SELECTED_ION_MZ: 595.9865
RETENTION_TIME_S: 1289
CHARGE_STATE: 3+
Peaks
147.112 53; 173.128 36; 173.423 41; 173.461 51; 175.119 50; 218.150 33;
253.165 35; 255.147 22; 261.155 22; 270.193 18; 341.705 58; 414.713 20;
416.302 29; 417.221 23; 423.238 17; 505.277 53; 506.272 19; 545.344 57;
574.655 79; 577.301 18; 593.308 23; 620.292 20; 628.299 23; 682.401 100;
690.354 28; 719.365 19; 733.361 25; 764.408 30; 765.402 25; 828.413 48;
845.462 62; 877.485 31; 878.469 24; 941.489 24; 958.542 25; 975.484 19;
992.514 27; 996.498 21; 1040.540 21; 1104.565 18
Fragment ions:
ion	m/z
y1	175.119
y3	416.302
y4	545.344
y5	682.401
y5(2+)	341.705
y6	845.462
y6(2+)	423.238
y7	958.542
b2	270.193
b7	828.413
b7(2+)	414.713
b8	941.489
b9	1104.565
b2-NH3	253.165
b7-CH4SO	764.408
b12-H2O(2+)	733.361
prec-CH4SO(3+)	574.655
Top hit: IRPEM[Oxidation]ANLYHELKR (prob. 0.99)
Modifications: oxidation on M5
Formula: C78H128N24O22S
Monoisotopic mass: 1784.9356 Da
Precursor mass error: +1.2 ppm
Intensity explained: 52%
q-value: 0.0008
From protein: phosphoserine phosphatase (HMPREF0397_1812, D5RF54)
Location: 216-229
Protein's organism: Fusobacterium nucleatum
Measured neutral mass: 1784.938 Da

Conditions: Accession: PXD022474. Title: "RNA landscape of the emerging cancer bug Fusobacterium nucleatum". Species: Fusobacterium nucleatum subsp. nucleatum ATCC 23726. Sample details: strain: ATCC 23726. The protein sample was treated with trypsin for digestion. Note that the data were acquired on Orbitrap Fusion with HCD fragmentation.